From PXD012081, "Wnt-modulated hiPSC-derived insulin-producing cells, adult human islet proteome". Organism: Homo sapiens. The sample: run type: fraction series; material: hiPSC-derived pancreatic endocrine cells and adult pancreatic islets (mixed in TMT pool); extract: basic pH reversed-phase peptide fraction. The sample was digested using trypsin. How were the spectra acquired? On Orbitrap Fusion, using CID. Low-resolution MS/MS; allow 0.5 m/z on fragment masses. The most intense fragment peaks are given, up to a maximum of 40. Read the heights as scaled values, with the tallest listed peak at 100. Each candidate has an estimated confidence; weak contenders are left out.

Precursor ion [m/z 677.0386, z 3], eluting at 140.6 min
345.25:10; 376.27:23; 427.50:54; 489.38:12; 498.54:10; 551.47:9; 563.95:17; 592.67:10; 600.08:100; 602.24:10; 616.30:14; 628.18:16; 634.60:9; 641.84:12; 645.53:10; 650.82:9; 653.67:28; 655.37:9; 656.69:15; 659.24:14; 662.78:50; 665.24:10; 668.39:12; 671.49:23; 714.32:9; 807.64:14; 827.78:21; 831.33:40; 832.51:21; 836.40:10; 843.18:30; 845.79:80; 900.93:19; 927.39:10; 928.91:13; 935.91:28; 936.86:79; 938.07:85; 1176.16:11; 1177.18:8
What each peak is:
600.08,b9++
831.33,y6
843.18,y14++
376.27,y1
832.51,y6 isotope
827.78,b14++
628.18,b10++
616.30,b4
807.64,y13++
489.38,y2
641.84,y10++
345.25,b1
592.67,y9++
602.24,y3
714.32,b12++
Candidate: (+229.16)-DASLMVTNDGATILK(+229.16) with a sodium ion in place of a proton (+21.982 Da); the site is not settled, probability 90%
Source protein: T-complex protein 1 subunit beta (CCT2, P78371)
Location: 58-72
Organism: Homo sapiens